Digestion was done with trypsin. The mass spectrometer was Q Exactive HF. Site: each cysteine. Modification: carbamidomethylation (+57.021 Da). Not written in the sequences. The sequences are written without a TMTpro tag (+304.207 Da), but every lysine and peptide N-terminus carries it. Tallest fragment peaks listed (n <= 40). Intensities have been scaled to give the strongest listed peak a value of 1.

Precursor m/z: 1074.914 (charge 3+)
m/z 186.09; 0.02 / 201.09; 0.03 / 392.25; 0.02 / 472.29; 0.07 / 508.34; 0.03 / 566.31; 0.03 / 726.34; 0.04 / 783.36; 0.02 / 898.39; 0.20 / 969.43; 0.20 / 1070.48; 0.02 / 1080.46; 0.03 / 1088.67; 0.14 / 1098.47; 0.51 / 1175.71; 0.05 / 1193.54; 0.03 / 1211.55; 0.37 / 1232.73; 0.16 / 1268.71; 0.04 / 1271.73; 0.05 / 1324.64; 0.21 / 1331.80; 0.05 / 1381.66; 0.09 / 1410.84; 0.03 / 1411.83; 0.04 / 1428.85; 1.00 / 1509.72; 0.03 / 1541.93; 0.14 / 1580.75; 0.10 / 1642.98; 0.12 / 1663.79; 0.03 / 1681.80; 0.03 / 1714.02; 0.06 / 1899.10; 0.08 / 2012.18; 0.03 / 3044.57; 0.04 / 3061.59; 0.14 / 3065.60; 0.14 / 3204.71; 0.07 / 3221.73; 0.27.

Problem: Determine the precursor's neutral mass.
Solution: Multiplying (m/z − 1.00728) by 3 gives a neutral mass of 3221.720 Da.

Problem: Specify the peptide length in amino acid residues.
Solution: Residue count: 26.

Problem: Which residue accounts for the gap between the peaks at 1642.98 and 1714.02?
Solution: Observed difference: 71.04. Matching residue: alanine (A). Residue mass: 71.04.

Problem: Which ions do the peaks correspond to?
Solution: 472.29 is y4 | 1088.67 is y7 | 1175.71 is y8 | 1232.73 is y9 | 1331.80 is y10 | 1428.85 is y11 | 1541.93 is y12 | 1642.98 is y13 | 1714.02 is y14 | 1899.10 is y16 | 2012.18 is y17 | 392.25 is b1 | 566.31 is b3 | 726.34 is b4 | 783.36 is b5 | 898.39 is b6 | 969.43 is b7 | 1098.47 is b8 | 1211.55 is b9 | 1324.64 is b10 | 1381.66 is b11 | 1509.72 is b12 | 1580.75 is b13 | 1681.80 is b14 | 1410.84 is y11-H2O | 1411.83 is y11-NH3 | 1080.46 is b8-H2O | 1193.54 is b9-H2O | 1663.79 is b14-H2O | 1070.48 is a8 | 186.09 is internal GQ | 201.09 is internal AE

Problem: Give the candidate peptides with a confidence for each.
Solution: SSSCGDAELLGQATLPVGSPSKPLSR
Posterior probability: 0.99
Other contenders: none

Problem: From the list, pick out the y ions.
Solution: y4, y7, y8, y9, y10, y11, y12, y13, y14, y16 and y17.